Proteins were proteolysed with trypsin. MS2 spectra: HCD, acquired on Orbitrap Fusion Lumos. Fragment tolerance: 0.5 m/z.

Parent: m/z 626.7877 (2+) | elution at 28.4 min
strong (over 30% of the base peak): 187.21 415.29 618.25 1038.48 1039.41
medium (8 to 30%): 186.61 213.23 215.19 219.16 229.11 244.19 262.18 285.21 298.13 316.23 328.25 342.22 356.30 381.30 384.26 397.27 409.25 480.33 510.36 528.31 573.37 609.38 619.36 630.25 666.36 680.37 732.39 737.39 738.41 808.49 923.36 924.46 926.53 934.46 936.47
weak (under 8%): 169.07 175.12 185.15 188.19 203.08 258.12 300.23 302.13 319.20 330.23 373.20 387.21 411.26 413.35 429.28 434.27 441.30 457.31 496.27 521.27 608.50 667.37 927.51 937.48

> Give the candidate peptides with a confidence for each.
1. TIDDAAGEAFDK (prob. 0.98)

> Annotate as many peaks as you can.
a2 (187.21); b2 (215.19); y2-H2O (244.19); y2 (262.18); a3 (302.13); b3 (330.23); y3 (409.25); y4 (480.33); y5 (609.38); precursor-H2O²⁺ (618.25); y6 (666.36); y6 isotope (667.37); y7 (737.39); y7 isotope (738.41); y8 (808.49); y9 (923.36); y9 isotope (924.46); y10 (1038.48); y10 isotope (1039.41)

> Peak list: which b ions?
b2 and b3.